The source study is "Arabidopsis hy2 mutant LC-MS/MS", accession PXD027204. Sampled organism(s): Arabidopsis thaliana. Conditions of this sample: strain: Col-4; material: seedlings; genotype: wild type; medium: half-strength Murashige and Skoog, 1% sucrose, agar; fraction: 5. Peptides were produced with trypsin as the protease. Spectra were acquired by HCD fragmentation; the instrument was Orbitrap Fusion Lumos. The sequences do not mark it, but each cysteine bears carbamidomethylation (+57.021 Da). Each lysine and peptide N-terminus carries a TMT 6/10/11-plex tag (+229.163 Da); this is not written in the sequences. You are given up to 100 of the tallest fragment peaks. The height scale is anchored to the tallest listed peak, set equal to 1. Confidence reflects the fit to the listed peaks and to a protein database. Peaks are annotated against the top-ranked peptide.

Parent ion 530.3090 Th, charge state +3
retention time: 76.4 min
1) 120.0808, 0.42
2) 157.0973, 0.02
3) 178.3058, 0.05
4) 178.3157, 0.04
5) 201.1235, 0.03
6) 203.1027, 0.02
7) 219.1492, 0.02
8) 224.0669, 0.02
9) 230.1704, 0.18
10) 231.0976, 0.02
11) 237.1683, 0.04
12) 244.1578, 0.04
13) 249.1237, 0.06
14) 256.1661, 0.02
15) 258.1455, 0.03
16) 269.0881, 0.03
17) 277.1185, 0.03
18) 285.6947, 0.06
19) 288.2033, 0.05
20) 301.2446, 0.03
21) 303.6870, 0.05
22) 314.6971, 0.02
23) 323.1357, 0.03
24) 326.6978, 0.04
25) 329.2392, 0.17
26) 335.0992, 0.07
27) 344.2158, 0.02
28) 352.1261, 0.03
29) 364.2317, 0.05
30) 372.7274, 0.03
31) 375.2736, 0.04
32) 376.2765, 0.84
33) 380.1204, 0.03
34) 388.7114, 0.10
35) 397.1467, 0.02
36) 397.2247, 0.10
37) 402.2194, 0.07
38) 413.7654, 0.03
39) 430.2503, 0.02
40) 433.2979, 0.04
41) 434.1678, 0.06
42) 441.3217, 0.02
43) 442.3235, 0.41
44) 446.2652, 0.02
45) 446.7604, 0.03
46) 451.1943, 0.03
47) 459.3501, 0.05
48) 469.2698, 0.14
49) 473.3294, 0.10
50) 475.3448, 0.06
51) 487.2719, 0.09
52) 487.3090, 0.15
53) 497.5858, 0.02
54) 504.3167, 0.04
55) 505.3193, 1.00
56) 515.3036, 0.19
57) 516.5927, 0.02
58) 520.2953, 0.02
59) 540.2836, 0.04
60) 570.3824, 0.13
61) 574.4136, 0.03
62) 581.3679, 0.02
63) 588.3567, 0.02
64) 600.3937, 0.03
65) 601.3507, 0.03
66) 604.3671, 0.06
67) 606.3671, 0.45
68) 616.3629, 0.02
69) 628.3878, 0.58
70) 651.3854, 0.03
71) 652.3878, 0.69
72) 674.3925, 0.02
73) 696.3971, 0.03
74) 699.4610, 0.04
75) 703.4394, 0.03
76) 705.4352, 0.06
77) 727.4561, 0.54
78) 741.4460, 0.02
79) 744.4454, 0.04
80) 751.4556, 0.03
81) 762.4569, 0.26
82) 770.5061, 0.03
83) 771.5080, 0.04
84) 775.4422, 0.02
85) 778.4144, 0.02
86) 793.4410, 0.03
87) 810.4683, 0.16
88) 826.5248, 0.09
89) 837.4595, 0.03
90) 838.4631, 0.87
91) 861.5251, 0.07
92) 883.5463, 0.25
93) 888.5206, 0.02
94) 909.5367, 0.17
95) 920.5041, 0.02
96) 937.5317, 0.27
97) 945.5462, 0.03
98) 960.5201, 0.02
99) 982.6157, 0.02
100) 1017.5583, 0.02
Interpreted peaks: y1 +K 376.2765 | y2 +E 505.3193 | y3 +F 652.3878 | y3^2 326.6978 | y4 +V 751.4556 | b1 +V 329.2392 | b2 +L 442.3235 | b3 +Q 570.3824 | b6 +D[-18.0106]GN 838.4631 | b7 +V 937.5317 | y2-H2O 487.3090 | y2-H2O^2 244.1578 | b7-NH3 920.5041 | a1 301.2446 | a6 810.4683 | a7 909.5367 | internal FE-CO 249.1237 | internal D[-18.0106]GN 269.0881 | internal FE 277.1185 | internal QD[-18.0106]GN 397.1467 | imm F 120.0808 | whole tag 230.1704
What it could be:
#1 VLQD[-18.0106]GNVFEK (85%)
#2 something unlisted (15%)
Calculated monoisotopic mass: 1587.9026 Da
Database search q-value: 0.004
Neutral mass: 1587.905 Da
Stretches of unproven order: D4-N6